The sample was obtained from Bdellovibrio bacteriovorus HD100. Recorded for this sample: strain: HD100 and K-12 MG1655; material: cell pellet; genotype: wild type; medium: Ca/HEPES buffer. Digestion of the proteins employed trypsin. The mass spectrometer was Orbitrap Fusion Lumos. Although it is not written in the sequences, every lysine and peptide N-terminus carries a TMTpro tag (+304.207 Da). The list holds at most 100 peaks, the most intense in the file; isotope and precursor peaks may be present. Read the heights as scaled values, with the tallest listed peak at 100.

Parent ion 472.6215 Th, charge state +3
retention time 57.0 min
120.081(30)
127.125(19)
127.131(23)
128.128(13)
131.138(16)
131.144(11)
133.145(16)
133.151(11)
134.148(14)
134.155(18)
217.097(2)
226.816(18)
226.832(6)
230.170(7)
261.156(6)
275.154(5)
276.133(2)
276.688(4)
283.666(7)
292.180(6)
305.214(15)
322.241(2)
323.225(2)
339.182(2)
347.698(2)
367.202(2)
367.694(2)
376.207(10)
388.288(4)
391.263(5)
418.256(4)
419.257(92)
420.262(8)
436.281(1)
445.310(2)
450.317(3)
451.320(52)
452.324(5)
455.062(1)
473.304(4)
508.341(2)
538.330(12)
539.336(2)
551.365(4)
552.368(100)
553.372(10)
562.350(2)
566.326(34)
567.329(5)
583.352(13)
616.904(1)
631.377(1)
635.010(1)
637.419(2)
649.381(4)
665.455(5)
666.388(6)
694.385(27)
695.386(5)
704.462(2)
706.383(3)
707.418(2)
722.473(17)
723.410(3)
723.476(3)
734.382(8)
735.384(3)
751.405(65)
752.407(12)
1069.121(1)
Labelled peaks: 451.32 y1, 552.37 y2, 276.69 y2++, 665.46 y3, 722.47 y4, 419.26 b1, 566.33 b2, 694.39 b3, 751.41 b4, 704.46 y4-H2O, 734.38 b4-NH3, 391.26 a1, 538.33 a2, 666.39 a3, 723.41 a4, 276.13 int. FQ, 120.08 imm. F, 305.21 tag ion, 127.13 tag reporter, 127.13 tag reporter, 128.13 tag reporter, 131.14 tag reporter, 131.14 tag reporter, 133.15 tag reporter, 133.15 tag reporter, 134.15 tag reporter, 134.16 tag reporter, 420.26 b1 isotope, 452.32 y1 isotope, 539.34 a2 isotope, 553.37 y2 isotope, 567.33 b2 isotope, 695.39 b3 isotope, 723.48 y4 isotope, 735.38 b4-NH3 isotope, 752.41 b4 isotope
First choice: NFQGITK (confidence 0.99)
Modified residues: only the fixed ones
Calculated monoisotopic mass: 1414.8429 Da
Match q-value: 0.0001